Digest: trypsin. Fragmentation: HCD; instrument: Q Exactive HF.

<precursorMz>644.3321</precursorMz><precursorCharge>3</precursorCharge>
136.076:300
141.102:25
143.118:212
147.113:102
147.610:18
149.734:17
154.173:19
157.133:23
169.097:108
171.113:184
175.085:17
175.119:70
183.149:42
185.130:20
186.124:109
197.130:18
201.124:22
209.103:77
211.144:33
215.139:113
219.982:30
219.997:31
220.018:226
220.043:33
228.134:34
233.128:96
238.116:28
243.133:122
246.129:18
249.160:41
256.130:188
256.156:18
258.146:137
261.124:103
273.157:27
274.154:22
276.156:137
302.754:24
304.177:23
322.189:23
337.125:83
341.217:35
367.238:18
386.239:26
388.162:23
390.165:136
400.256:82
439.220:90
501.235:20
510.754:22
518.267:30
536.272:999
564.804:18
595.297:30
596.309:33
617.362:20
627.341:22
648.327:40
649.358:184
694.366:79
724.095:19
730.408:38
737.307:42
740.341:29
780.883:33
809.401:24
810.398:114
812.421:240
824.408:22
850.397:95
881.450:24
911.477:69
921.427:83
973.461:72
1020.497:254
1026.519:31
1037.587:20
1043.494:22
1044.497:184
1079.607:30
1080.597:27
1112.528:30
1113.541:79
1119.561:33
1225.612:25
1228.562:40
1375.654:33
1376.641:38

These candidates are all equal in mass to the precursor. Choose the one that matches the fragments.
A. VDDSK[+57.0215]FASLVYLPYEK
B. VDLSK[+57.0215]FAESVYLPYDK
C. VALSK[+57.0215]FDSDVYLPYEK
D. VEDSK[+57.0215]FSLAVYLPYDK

C, which is VALSK[+57.0215]FDSDVYLPYEK. The number of matched b and y ions is 10 for A, 2 for B, 17 for C and 2 for D.

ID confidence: strong, 85%
Assignments:
Imm-Y: 136.08
a2: 143.12
y1: 147.11
internal AL-28: 157.13
b2: 171.11
internal LP-28: 183.15
internal AL: 185.13
internal LS: 201.12
internal LP: 211.14
internal PY-28: 233.13
y2-18: 258.15
internal PY: 261.12
internal SK[+57.0215]: 273.16
y2: 276.16
internal LSK[+57.0215]: 386.24
internal PYE: 390.17
y3: 439.22
b9^2: 510.75
y4-18: 518.27
y4: 536.27
y5: 649.36
y12^2: 780.88
y6: 812.42
y13^2: 824.41
y7: 911.48
b9: 1020.50
y8: 1026.52
y9: 1113.54
b10: 1119.56
y10: 1228.56
y11: 1375.65